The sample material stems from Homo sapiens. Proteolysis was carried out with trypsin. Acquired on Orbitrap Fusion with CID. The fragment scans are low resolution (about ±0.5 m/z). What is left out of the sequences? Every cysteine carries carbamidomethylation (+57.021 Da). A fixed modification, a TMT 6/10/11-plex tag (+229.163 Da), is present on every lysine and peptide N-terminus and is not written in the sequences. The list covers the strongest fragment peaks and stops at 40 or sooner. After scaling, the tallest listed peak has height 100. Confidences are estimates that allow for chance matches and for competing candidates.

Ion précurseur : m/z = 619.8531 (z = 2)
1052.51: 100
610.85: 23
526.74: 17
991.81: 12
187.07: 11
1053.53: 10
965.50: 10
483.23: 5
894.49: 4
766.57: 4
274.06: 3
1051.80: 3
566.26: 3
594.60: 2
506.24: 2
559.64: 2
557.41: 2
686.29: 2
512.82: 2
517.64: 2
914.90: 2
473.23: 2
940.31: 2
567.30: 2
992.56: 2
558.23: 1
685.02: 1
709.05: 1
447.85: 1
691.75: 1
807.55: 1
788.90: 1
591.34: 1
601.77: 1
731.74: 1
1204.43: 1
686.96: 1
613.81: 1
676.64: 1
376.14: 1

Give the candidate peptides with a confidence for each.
{"LYIFQASPA": 0.99}

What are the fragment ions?
187.07 = y2; 274.06 = y3; 506.24 = b2; 610.85 = precursor-H2O++; 766.57 = b4; 894.49 = b5; 965.50 = b6; 1052.51 = b7; 1053.53 = b7 isotope